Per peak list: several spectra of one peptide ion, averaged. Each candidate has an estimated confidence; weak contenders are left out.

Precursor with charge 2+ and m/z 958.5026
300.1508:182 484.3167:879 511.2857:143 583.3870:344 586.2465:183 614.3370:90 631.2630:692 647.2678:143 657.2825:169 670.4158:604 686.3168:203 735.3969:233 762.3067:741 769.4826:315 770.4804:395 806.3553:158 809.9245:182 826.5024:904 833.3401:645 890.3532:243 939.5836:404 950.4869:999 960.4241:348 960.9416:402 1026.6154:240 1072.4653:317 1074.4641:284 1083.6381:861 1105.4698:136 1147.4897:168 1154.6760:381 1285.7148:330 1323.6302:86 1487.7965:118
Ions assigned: 826.5024 -> y8, 484.3167 -> y4, 1083.6381 -> y11, 762.3067 -> b7, 631.2630 -> b6, 833.3401 -> b8, 670.4158 -> y6, 939.5836 -> y9, 1154.6760 -> y12, 583.3870 -> y5, 1285.7148 -> y13, 1072.4653 -> b11-H2O, 769.4826 -> y7, 890.3532 -> b9, 1026.6154 -> y10, 300.1508 -> b3, 1147.4897 -> b12
Top candidate: GLEMEAMAGSIGVSVPVLR
Confidence: firm, 99%
Modified residues: none
Calculated monoisotopic mass: 1914.9907 Da
Share of listed intensity explained: 66%
Bond coverage: 11 of 18

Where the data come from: This sample is of Zea mays origin. The technique used to fragment the peptides was CID.